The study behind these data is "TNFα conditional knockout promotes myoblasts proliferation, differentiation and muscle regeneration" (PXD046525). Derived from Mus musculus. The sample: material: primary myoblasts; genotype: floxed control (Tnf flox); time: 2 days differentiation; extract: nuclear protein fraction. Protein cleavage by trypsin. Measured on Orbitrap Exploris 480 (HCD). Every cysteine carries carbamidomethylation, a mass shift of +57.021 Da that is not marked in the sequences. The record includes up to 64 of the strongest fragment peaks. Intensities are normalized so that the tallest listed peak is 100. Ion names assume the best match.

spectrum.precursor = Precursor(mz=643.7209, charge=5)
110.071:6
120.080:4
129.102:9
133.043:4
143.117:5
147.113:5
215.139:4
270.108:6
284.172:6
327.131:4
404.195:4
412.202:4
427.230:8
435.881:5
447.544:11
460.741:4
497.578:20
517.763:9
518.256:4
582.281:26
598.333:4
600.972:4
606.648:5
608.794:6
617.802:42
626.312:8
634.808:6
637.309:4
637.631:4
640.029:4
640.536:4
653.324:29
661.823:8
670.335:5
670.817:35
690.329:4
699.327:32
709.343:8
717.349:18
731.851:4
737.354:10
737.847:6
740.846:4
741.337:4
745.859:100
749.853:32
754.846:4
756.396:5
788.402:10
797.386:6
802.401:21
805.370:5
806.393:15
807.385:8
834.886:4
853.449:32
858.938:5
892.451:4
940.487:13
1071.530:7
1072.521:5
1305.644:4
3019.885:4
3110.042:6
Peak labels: 147.11: y_1 +K; 284.17: y_2 +H; 598.33: y_5 +SQV; 756.40: y_7 +SA; 853.45: y_8 +P; 427.23: y_8^2+; 940.49: y_9 +S; 1071.53: y_10 +M; 670.82: y_13^2+ +PGD; 447.54: y_13^3+; 699.33: y_14^2+ +G; 749.85: y_15^2+ +T; 806.39: y_16^2+ +L; 807.39: b_6; 404.20: b_6^2+; 460.74: b_7^2+ +L; 517.76: b_8^2+ +N; 582.28: b_9^2+ +E; 617.80: b_10^2+ +A; 412.20: b_10^3+; 1305.64: b_11 +A; 653.32: b_11^2+; 435.88: b_11^3+; 717.35: b_12^2+ +Q; 745.86: b_13^2+ +G; 497.58: b_13^3+; 802.40: b_14^2+ +I; 858.94: b_15^2+ +L; 606.65: b_16^3+ +T; 1072.52: b_20^2+; 129.10: y_1-H2O; 690.33: y_14-H2O^2+; 740.85: y_15-H2O^2+; 741.34: y_15-NH3^2+; 797.39: y_16-H2O^2+; 608.79: b_10-H2O^2+; 737.35: b_13-NH3^2+; 215.14: internal-LT; 270.11: internal-PGD; 327.13: internal-GPGD; 110.07: Imm-H
Likeliest peptide: RQQHEQLNEAAQGILTGPGDMSPSASQVHK
Reliability: very strong, 99%
Alternative assignments: n/a
Modified residues: none
Theoretical neutral mass: 3213.5585 Da
Precursor error: +3.0 ppm
From protein: Microtubule-actin cross-linking factor 1, isoforms 1/2/3/4 (Macf1, Q9QXZ0)
Location: 4590-4619
Organism: Mus musculus
Residues whose order the peaks leave open: R1-Q6, P18-D20, S24-A25, S26-V28